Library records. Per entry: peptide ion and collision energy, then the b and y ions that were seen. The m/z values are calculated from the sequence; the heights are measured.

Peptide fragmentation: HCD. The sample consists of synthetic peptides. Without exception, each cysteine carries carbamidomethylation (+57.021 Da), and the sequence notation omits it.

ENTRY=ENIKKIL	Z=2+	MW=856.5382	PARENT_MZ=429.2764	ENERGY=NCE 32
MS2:
132.1019 999 <y1+>
244.0928 589 <b2+>
245.1860 190 <y2+>
357.1768 170 <b3+>
363.7291 270 <b6++>
364.7551 200 <y6++>
373.2809 440 <y3+>
501.3759 619 <y4+>
613.3668 260 <b5+>
614.4600 160 <y5+>
726.4509 270 <b6+>

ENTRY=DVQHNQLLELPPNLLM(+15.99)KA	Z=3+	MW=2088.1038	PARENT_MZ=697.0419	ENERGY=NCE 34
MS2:
215.1026 40 <b2+>
218.1499 100 <y2+>
361.6645 150 <b6++>
365.1853 70 <y3+>
401.7282 100 <y7++>
418.2065 170 <b7++>
450.2546 999 <y8++>
474.7485 120 <b8++>
478.2694 40 <y4+>
480.2201 70 <b4+>
506.7966 10 <y9++>
539.2698 70 <b9++>
591.3535 30 <y5+>
594.2631 80 <b5+>
722.3217 330 <b6+>
802.4492 190 <y7+>
835.4057 260 <b7+>
899.5019 629 <y8+>
948.4897 140 <b8+>
1012.5859 40 <y9+>
1077.5323 320 <b9+>
1141.6285 20 <y10+>
1190.6165 70 <b10+>

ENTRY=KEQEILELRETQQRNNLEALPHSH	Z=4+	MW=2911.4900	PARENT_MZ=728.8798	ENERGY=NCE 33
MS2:
156.0768 999 <y1+>
239.1139 10 <y4++>
243.1088 649 <y2+>
258.1448 60 <b2+>
380.1677 60 <y3+>
386.2034 30 <b3+>
477.2205 220 <y4+>
515.2460 20 <b4+>
590.3045 10 <y5+>
628.3301 30 <b5+>
661.3416 30 <y6+>
681.6875 90 <y17+++>
708.3605 30 <y12++>
741.4141 20 <b6+>
749.3990 10 <b12++>
751.3925 100 <b18+++>
762.3964 40 <y19+++>
772.3898 10 <y13++>
775.0715 170 <b19+++>
790.3842 20 <y7+>
800.0911 30 <y20+++>
812.7662 130 <b20+++>
813.4283 140 <b13++>
822.9137 20 <y14++>
843.1052 40 <y21+++>
845.1171 30 <b21+++>
870.4567 40 <b7+>
885.7914 120 <y22+++>
890.8035 20 <b22+++>
891.4789 30 <b14++>
919.8141 30 <b23+++>
928.8056 120 <y23+++>
1126.5851 30 <b18++>
1162.1036 80 <b19++>
1218.6458 120 <b20++>

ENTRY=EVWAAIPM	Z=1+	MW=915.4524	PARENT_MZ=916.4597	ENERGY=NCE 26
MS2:
247.1111 80 <y2+>
360.1952 40 <y3+>
415.1976 50 <b3+>
486.2347 200 <b4+>
557.2719 999 <b5+>
670.3559 440 <b6+>

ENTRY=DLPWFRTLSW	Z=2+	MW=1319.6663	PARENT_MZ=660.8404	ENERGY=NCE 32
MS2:
205.0972 270 <y1+>
229.1183 80 <b2+>
292.1292 320 <y2+>
326.1711 30 <b3+>
498.2585 20 <y7++>
546.7849 999 <y8++>
662.3621 130 <y5+>
809.4304 699 <y6+>
815.4199 20 <b6+>
916.4676 30 <b7+>
995.5098 519 <y7+>
1029.5516 60 <b8+>
1092.5625 470 <y8+>
1116.5836 40 <b9+>